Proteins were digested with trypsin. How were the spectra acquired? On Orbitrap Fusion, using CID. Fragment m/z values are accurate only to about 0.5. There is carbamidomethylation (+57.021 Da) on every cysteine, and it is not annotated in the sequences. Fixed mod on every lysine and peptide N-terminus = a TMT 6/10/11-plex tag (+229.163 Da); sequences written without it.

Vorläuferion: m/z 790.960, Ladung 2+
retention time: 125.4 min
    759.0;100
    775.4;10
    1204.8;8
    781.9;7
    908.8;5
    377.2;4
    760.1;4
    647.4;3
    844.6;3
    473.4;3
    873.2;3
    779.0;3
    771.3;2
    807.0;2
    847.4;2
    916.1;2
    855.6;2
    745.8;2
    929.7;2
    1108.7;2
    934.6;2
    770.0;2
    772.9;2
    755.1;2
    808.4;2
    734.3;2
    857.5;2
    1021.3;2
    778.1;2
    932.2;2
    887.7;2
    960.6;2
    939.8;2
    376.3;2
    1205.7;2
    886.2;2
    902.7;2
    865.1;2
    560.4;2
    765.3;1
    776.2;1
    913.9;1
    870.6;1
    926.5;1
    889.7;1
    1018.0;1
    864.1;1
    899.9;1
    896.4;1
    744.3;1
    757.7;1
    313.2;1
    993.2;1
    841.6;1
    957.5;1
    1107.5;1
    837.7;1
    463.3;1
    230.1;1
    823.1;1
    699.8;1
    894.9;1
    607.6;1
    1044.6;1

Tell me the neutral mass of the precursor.
Mass (neutral) 1579.905 Da, computed as (m/z − 1.00728) × 2.

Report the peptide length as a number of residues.
It has 10 residues.

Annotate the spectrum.
473.4 -> y2, 647.4 -> y4, 847.4 -> y6, 1204.8 -> y9, 377.2 -> b1, 781.9 -> precursor-H2O++

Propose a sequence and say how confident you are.
  M[Oxidation]PFLSISSPK, probability 0.99

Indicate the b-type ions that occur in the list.
b1.

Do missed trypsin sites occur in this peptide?
Zero.

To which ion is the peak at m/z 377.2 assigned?
The peak at m/z 377.2 is b1: the first residue (M), charge 1+.